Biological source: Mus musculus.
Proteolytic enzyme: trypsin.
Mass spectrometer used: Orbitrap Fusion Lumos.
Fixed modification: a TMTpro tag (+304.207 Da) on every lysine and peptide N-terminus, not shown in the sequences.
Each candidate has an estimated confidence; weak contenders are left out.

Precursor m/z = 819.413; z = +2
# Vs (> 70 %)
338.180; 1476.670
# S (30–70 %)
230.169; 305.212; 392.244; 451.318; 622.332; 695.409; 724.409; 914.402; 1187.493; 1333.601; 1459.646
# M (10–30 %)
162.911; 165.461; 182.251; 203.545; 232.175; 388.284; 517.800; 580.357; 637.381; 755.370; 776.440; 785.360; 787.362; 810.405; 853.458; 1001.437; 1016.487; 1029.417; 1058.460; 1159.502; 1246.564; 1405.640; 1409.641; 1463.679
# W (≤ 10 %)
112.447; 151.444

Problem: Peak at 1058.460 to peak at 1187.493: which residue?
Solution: The gap is 129.033, which matches glutamate (E), residue mass 129.043.

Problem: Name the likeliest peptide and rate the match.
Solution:
* STEM[+31.9898]ESGEK (0.90)

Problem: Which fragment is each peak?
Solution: 305.21 [cleaved tag]; 392.24 [b1]; 451.32 [y1]; 580.36 [y2]; 622.33 [b3]; 637.38 [y3]; 724.41 [y4]; 785.36 [b4]; 810.41 [p-18^2+]; 853.46 [y5]; 914.40 [b5]; 1001.44 [b6]; 1016.49 [y6]; 1058.46 [b7]; 1159.50 [a8]; 1187.49 [b8]; 1246.56 [y8]

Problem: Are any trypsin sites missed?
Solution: Missed sites: 0.

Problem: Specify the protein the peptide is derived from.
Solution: Titin (Ttn, A2ASS6), residues 3605 to 3613.

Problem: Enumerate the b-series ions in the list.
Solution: b1, b3, b4, b5, b6, b7 and b8.

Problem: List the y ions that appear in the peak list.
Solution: y1, y2, y3, y4, y5, y6 and y8.